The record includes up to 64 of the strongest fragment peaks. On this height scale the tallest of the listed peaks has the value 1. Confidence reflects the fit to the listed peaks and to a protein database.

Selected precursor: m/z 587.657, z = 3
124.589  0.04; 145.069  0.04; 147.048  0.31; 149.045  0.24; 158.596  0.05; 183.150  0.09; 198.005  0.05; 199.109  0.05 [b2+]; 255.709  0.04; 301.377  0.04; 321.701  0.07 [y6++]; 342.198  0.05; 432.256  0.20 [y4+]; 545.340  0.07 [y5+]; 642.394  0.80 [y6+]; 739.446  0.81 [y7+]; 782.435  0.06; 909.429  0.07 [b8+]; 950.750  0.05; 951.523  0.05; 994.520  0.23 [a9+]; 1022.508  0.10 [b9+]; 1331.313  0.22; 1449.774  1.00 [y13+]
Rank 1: TPIPETFTLPPILSGR with a sodium ion in place of a proton (+21.982 Da); the site is not settled
Certainty: 40%
Next best: something else 60%

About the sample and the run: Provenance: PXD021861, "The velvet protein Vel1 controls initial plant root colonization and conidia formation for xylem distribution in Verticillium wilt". The specimen is from Verticillium dahliae JR2. Experimental condition: strain: JR2; material: mycelium; medium: potato dextrose medium; time: 72 h growth; extract: GFP-Trap affinity pull-down. Proteins were proteolysed with trypsin. Instrument used: Q Exactive HF. These are deconvoluted peaks, so an ion of higher charge, the precursor included, can appear at its 1+ m/z.